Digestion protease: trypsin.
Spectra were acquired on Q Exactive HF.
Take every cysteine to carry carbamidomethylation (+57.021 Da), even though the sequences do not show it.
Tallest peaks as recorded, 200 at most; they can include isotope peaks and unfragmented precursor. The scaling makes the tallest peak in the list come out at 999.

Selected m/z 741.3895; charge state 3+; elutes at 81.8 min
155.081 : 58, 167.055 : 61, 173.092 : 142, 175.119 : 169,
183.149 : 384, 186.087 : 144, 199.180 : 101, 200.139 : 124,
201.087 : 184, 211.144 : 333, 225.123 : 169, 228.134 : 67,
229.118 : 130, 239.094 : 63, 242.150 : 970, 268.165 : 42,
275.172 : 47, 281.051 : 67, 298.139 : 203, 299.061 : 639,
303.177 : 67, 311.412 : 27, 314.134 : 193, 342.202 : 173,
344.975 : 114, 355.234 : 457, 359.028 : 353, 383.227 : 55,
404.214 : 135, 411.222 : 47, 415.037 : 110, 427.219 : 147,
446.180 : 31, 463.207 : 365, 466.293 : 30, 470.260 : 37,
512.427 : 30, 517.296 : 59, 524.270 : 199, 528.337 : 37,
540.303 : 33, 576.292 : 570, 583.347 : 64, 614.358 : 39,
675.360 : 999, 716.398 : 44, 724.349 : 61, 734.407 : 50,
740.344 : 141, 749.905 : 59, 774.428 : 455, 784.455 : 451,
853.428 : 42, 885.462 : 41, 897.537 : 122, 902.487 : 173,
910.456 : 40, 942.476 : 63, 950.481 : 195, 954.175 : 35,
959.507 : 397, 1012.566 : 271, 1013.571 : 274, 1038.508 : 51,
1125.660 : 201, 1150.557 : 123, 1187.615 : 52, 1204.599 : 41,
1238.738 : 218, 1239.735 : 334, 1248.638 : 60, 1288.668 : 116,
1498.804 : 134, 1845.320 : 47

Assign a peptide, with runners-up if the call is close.
#1 AEPLPDTPLTDLGQVVLCQR: confident

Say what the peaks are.
  173.092 a(2)
  175.119 y(1)
  201.087 b(2)
  298.139 b(3)
  303.177 y(2)
  314.134 internal-PDT
  383.227 a(4)
  411.222 b(4)
  427.219 internal-LPDT
  446.180 y(3)-NH3
  463.207 y(3)
  524.270 internal-PLPDT
  540.303 internal-PLTDL
  576.292 y(4)
  675.360 y(5)
  724.349 b(7)
  749.905 y(13)++
  774.428 y(6)
  885.462 y(7)-NH3
  902.487 y(7)
  942.476 y(8)-NH3
  959.507 y(8)
  1150.557 b(11)
  1187.615 y(10)
  1288.668 y(11)
  1498.804 y(13)
Probably mixed in: IQLLDLPGIIEGAK [z=2] - b(2) 242.150, y(3) 275.172, b(3) 355.234, y(4) 404.214, y(5) 517.296, b(5) 583.347, y(8) 784.455, y(9) 897.537, y(10) 1012.566, y(12) 1238.738